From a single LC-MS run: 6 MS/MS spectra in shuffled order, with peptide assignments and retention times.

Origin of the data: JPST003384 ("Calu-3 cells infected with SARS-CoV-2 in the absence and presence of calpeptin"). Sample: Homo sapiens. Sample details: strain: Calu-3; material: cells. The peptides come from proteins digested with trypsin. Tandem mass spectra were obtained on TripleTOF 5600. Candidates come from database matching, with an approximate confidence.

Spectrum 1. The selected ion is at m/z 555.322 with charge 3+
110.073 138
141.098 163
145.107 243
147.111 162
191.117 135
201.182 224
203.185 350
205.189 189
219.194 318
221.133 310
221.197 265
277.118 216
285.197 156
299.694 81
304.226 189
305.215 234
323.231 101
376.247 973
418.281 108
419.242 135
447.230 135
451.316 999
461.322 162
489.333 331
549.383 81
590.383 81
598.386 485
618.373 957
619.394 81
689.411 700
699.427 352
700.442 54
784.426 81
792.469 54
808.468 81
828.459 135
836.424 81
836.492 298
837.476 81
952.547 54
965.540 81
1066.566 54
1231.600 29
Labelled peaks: y1 (451.316), y2 (598.386), y2²⁺ (299.694), y3 (699.427), b1 (376.247), b2 (489.333), b3 (618.373), b4 (689.411), b5 (836.492), b6 (965.540), b7 (1066.566), a3 (590.383), internal-FE (277.118)
Ranking:
1. [+304.2054]-ALEAFETFK[+304.2054] (99%)
tR = 51.1 min

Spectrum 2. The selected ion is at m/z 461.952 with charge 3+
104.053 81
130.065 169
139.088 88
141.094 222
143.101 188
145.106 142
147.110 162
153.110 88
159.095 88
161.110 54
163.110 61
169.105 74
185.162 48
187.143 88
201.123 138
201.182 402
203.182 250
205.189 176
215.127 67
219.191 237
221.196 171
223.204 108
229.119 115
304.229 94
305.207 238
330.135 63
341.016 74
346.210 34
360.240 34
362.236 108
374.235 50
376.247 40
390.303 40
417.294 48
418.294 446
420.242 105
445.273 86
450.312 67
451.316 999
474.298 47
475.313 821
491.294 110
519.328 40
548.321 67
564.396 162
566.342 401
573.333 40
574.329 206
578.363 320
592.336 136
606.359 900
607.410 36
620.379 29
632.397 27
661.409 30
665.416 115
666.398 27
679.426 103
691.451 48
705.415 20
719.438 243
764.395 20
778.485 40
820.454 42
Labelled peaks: y1 (451.316), y2 (566.342), y3 (665.416), y4 (778.485), b1 (418.294), b2 (475.313), b3 (606.359), b4 (719.438), y2-H2O (548.321), a1 (390.303), a3 (578.363), immonium M (104.053)
Ranking:
1. [+304.2054]-LGMIVDK[+304.2054] (99%)
tR = 44.1 min

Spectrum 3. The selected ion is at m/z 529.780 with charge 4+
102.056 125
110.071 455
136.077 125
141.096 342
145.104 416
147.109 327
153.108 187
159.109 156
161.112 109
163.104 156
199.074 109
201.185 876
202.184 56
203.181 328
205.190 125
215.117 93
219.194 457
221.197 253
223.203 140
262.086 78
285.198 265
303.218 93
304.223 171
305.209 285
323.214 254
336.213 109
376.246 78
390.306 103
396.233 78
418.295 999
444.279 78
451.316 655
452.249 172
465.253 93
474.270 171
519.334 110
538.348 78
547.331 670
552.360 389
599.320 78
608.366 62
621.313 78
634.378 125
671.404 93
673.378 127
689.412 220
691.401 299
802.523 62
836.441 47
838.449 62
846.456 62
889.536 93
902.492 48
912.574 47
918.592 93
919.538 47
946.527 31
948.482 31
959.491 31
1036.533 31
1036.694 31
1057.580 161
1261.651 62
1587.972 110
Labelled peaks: y1 (451.316), y2 (552.360), y3 (689.412), y4 (802.523), y5 (889.536), b1 (418.295), b2 (547.331), b3 (634.378), b4 (691.401), y3-H2O (671.404), y3-H2O²⁺ (336.213), y8-NH3 (1261.651), b4-H2O (673.378), b6-H2O (948.482), a1 (390.306), a2 (519.334), immonium E (102.056), immonium H (110.071), whole tag (305.209)
Ranking:
1. [+304.2054]-LESGM[+15.9949]QNM[+15.9949]SIHTK[+304.2054] (99%)
tR = 27.9 min

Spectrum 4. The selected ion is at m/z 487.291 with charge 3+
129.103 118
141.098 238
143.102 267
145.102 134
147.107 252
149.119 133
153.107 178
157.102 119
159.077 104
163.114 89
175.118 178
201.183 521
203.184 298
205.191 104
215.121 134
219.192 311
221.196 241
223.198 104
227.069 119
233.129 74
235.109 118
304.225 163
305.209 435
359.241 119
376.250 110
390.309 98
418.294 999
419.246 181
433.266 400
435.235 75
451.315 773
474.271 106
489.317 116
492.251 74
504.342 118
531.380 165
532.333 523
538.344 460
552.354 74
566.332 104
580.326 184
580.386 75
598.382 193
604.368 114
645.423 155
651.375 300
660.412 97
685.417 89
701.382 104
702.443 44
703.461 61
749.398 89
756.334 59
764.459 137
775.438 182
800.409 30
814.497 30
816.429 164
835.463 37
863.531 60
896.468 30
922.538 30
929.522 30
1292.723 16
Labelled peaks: y1 (451.315), y2 (538.344), y3 (685.417), b1 (418.294), b2 (531.380), b3 (660.412), b4 (775.438), a1 (390.309), whole tag (305.209)
Ranking:
1. [+304.2054]-ILEDFSK[+304.2054] (98%)
tR = 45.9 min

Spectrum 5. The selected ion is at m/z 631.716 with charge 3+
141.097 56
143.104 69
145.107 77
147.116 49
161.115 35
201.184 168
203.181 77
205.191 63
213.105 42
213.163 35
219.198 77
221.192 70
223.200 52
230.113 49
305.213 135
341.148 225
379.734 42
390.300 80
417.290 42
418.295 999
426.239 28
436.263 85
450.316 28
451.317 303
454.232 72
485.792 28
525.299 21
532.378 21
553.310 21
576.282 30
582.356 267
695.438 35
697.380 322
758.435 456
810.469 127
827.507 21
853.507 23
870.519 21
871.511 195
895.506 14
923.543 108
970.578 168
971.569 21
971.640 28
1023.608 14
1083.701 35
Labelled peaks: y1 (451.317), y2 (582.356), y3 (697.380), y4 (810.469), y5 (923.543), b1 (418.295), b4 (758.435), b5 (871.511), b6 (970.578), b5-H2O (853.507), a1 (390.300), whole tag (305.213)
Ranking:
1. [+304.2054]-IPDQLVILDMK[+304.2054] (99%)
tR = 53.6 min

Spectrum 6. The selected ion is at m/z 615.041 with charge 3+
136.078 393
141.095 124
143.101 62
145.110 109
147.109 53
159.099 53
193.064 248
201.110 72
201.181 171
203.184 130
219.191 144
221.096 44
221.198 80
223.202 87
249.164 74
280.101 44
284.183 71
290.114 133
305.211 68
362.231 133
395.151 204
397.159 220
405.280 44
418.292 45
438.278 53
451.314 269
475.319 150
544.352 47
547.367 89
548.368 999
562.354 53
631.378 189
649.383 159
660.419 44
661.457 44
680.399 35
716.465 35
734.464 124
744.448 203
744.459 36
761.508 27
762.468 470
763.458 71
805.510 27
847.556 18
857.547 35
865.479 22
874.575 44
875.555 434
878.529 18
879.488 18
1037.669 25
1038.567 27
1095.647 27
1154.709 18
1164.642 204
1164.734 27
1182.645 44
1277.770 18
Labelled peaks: y1 (451.314), y2 (548.368), y3 (661.457), y5 (805.510), b1 (362.231), b2 (475.319), b3 (562.354), b4 (649.383), b5 (762.468), b6 (875.555), b8 (1095.647), b9 (1182.645), b4-H2O (631.378), b5-H2O (744.459), b6-H2O (857.547), b9-H2O (1164.642), a6 (847.556), immonium Y (136.078), whole tag (305.211)
Ranking:
1. [+304.2054]-GLSSLLYGSIPK[+304.2054] (99%)
tR = 51.6 min